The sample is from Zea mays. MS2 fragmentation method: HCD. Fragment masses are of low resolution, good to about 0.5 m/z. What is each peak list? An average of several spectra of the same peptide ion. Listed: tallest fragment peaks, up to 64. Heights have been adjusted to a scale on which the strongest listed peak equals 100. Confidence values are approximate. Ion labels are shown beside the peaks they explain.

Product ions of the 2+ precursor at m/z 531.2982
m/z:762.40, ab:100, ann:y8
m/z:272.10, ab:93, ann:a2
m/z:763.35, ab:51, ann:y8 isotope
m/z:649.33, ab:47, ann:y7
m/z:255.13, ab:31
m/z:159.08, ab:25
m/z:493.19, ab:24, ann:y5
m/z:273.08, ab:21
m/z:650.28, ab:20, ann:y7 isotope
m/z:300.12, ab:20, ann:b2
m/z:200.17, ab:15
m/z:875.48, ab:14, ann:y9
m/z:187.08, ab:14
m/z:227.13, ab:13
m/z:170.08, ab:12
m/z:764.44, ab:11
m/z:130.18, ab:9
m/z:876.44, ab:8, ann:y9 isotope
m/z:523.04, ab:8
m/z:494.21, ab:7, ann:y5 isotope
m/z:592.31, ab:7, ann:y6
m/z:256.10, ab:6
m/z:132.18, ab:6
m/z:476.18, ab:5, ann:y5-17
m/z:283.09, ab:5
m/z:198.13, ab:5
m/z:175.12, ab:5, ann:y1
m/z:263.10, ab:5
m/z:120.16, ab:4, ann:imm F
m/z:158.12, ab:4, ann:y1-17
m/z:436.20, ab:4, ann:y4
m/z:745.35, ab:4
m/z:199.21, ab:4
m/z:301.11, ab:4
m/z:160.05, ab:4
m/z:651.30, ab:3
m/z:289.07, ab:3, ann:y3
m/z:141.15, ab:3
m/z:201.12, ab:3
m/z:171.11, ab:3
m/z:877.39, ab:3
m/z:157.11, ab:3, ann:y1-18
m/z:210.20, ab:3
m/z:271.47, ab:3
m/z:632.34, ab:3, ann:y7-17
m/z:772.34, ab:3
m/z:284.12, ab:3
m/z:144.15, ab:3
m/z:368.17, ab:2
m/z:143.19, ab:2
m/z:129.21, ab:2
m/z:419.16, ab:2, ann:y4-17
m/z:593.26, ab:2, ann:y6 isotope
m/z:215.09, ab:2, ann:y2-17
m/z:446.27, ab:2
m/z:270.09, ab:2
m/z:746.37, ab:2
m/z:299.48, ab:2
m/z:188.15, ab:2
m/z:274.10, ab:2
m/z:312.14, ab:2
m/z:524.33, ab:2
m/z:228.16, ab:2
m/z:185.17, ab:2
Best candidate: WILGVGFGGR (secure)
Formula: C51H76N14O11
Intensity explained: 63%